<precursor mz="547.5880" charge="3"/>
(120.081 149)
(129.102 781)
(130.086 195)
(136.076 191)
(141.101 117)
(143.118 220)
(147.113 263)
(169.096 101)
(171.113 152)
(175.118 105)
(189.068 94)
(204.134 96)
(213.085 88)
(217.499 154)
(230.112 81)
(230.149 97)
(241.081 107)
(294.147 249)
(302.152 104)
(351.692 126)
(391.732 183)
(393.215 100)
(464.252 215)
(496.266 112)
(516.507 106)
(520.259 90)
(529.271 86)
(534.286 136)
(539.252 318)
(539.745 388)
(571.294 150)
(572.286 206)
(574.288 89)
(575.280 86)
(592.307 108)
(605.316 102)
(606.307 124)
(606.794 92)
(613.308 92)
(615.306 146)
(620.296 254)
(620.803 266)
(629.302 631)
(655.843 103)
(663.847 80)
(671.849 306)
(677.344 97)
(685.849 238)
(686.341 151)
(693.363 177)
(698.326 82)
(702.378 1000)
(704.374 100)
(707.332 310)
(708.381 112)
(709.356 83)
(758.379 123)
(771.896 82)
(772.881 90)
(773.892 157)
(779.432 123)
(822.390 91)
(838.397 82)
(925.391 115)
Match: MGIASTEEETQAVM[+15.9949]K (90%)
Calculated mass: 1639.7433 Da; Precursor mass error: -0.7 ppm; Cleavages seen: 9 of 14; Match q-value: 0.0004; Taxon: Mus musculus; Observed mass: 1639.742 Da
Peak labels: {"129.102": "y1-H2O", "130.086": "y1-NH3", "147.113": "y1", "189.068": "b2", "230.149": "y2-CH4SO", "294.147": "y2", "302.152": "b3", "393.215": "y3", "464.252": "y4", "575.280": "y5-NH3", "592.307": "y5", "693.363": "y6", "822.390": "y7"}

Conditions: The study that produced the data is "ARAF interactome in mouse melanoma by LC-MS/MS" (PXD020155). The specimen is from Mus musculus. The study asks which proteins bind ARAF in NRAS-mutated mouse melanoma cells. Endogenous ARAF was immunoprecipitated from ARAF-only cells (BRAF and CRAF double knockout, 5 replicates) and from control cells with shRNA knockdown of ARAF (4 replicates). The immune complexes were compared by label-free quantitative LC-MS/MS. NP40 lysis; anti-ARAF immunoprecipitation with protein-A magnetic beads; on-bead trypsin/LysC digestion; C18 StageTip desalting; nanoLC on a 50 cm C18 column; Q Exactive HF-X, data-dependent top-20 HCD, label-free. Sample details: strain: NRAS-mutated mouse melanoma cells; material: cultured melanoma cells; medium: HAM F-12 with 10% fetal bovine serum; extract: anti-ARAF immunoprecipitation, on-bead tryptic digest. The digest was prepared with trypsin. Mass spectrometer Q Exactive HF-X, fragmentation HCD.